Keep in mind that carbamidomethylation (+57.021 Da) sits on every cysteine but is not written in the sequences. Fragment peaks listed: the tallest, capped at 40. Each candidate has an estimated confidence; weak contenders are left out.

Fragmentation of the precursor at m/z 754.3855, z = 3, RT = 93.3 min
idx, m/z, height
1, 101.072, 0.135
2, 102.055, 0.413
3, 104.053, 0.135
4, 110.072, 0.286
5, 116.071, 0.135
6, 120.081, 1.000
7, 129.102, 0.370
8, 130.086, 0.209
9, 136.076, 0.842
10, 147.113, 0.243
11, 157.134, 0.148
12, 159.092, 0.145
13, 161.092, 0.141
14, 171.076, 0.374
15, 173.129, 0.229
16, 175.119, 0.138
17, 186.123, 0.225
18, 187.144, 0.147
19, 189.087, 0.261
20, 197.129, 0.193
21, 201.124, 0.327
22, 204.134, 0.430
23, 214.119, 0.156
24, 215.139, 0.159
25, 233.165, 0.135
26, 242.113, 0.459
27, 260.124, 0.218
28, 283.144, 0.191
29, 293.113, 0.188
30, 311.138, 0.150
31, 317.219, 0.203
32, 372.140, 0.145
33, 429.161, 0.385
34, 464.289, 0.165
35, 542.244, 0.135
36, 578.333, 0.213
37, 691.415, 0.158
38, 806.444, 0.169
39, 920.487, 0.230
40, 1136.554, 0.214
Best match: no peptide assigned

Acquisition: The study covers Homo sapiens and Mus musculus. Conditions of this sample: strain: 4T1 (breast cancer cell line); material: exosomes from cell culture supernatant; extract: sequential ultracentrifugation, tryptic digest. Digestion enzyme: trypsin. The technique used to fragment the peptides was HCD.